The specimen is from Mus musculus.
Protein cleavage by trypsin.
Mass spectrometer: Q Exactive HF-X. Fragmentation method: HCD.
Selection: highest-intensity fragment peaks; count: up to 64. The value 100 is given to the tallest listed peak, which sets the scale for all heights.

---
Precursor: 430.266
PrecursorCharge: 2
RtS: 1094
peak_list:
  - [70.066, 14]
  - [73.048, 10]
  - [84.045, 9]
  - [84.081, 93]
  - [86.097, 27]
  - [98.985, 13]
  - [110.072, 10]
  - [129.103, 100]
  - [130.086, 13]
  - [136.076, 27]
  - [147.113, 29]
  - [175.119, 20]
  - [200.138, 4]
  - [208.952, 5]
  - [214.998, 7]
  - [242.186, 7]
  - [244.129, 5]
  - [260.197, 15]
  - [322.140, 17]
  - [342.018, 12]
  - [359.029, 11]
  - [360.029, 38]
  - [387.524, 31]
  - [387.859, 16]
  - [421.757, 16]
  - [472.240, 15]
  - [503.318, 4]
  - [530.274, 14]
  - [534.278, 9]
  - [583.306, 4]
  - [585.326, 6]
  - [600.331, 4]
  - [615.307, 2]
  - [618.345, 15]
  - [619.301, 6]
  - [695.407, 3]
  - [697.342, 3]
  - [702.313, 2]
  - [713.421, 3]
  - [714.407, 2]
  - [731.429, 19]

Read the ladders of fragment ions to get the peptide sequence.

The precursor is at m/z 430.266, its charge is 2+, and its neutral mass is 858.517 Da.

y ladder, read from the C-terminal end, beginning with water plus a proton (19.018):
y1 147.113: +128.095 = K
y2 260.197: +113.084 = L/I
y4 503.318: +243.121 = a gap that could be D + K, or R + S
y5 618.345: +115.027 = D
y6 731.429: +113.084 = L/I
From the final y ion to the whole peptide (MH+): 128.10 = K

b-ion ladder, read starting at the N-terminus, from a single proton (1.007):
b2 242.186: +241.179 = a gap that could be K + L/I
b4 472.240: +230.054 = a mass that would fit D + D
b5 600.331: +128.091 = K
b6 713.421: +113.090 = L/I
Remainder from the last b ion to MH+ minus water: 128.09 = K

Across the two ladders, b 472.240 to the complement of y 503.318: 115.03 = D

The matching peptide is KLDDKIK; 858.517 Da is its calculated mass. Note that the steps do not separate L from I.

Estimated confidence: very strong
Assignments:
129.103	y1-18
84.081	Imm-K-17
147.113	y1
86.097	Imm-L/I
731.429	y6
421.757	precursor-17^2
260.197	y2
618.345	y5
472.240	b4
130.086	y1-17
242.186	b2
503.318	y4
583.306	b5-17
600.331	b5
695.407	b6-18
713.421	b6
714.407	y6-17